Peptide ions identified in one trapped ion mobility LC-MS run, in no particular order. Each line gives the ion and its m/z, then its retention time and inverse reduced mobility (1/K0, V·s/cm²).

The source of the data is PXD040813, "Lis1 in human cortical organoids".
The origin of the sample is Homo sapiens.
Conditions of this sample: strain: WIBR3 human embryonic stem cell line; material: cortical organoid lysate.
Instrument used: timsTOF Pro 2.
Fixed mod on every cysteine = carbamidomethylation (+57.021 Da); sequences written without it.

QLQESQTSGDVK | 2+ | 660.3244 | 9.3 min | 0.906
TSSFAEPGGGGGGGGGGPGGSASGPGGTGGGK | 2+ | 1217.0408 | 23.0 min | 1.165
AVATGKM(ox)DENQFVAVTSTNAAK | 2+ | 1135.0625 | 31.6 min | 1.230
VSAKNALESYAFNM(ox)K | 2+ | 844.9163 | 39.8 min | 1.051
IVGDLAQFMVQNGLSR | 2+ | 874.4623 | 71.2 min | 1.053
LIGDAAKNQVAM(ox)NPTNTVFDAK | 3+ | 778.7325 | 45.4 min | 0.906
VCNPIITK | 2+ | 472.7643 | 21.5 min | 0.767
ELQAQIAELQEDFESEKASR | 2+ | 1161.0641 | 61.3 min | 1.249
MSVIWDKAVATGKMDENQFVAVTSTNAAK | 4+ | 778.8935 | 63.1 min | 0.976
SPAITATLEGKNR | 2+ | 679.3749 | 22.3 min | 0.970
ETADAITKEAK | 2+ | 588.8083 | 10.7 min | 0.888
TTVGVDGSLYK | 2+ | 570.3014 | 32.7 min | 0.862
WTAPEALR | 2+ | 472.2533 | 34.3 min | 0.794
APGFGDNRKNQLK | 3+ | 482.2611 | 9.3 min | 0.740
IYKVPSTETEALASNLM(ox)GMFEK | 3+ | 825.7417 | 71.6 min | 0.904
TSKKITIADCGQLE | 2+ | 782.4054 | 27.3 min | 0.993
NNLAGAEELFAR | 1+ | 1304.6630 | 50.9 min | 1.530
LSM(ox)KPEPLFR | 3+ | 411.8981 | 26.7 min | 0.761
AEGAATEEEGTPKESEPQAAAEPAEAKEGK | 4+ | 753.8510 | 19.9 min | 0.976
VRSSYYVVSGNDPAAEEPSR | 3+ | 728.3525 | 32.3 min | 0.849
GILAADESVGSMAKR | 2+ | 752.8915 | 35.6 min | 1.005
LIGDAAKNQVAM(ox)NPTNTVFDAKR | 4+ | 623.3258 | 40.5 min | 0.886
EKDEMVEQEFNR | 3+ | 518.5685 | 25.6 min | 0.756
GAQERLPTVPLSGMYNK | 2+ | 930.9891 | 48.8 min | 1.079
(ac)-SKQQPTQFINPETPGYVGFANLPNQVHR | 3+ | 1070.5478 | 63.7 min | 1.048
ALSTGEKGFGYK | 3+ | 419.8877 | 19.0 min | 0.742
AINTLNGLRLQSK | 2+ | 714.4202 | 35.6 min | 0.996
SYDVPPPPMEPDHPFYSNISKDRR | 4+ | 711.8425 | 48.7 min | 0.905
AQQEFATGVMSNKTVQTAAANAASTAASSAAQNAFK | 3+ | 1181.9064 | 63.3 min | 1.185
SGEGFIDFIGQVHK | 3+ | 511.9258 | 58.4 min | 0.765
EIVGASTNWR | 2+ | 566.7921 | 32.1 min | 0.851
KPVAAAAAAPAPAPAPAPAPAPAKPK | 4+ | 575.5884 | 26.2 min | 0.890
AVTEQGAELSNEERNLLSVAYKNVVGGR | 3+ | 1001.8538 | 70.2 min | 1.140
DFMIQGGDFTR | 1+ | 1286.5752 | 53.6 min | 1.536
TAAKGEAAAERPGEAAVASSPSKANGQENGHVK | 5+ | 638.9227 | 13.0 min | 0.904
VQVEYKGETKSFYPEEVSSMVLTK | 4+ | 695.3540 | 57.0 min | 0.919
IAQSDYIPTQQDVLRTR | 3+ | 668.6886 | 44.8 min | 0.851
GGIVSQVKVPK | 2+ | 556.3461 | 25.3 min | 0.880
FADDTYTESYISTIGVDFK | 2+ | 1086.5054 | 81.0 min | 1.162
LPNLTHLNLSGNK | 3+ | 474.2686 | 44.5 min | 0.800
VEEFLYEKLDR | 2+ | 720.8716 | 44.1 min | 0.966
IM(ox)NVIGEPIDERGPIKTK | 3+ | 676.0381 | 37.8 min | 0.837
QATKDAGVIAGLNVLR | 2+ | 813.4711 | 50.4 min | 1.023
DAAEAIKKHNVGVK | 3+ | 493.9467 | 12.6 min | 0.749
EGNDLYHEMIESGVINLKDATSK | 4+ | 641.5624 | 67.2 min | 0.893
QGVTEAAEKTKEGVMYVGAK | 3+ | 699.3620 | 33.2 min | 0.896
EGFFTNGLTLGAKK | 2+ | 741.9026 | 50.1 min | 0.996
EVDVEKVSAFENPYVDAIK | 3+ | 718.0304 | 61.3 min | 0.883
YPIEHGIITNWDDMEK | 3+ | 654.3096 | 79.7 min | 0.824
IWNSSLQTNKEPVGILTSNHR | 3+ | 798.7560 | 46.8 min | 1.016
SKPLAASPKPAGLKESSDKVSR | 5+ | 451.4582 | 16.4 min | 0.797
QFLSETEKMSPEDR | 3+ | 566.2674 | 32.2 min | 0.832
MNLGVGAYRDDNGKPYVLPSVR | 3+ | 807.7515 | 52.4 min | 0.965
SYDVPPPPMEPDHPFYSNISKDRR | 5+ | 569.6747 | 48.7 min | 0.839
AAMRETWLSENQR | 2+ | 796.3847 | 27.3 min | 1.006
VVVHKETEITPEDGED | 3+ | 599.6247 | 22.3 min | 0.770
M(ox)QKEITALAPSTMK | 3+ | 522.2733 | 29.2 min | 0.823
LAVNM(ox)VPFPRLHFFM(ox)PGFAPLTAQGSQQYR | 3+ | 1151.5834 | 99.5 min | 1.117
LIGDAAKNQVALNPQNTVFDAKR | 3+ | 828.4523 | 47.3 min | 0.991
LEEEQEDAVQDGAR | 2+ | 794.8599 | 19.5 min | 0.967
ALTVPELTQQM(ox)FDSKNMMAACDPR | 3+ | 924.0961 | 64.2 min | 1.003
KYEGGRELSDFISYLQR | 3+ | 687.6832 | 77.0 min | 0.833
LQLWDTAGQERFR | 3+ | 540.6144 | 48.3 min | 0.809
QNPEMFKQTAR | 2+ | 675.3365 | 13.0 min | 0.954
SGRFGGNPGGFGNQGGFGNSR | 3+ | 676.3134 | 31.0 min | 0.818
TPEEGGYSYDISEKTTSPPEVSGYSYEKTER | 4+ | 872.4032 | 44.7 min | 0.969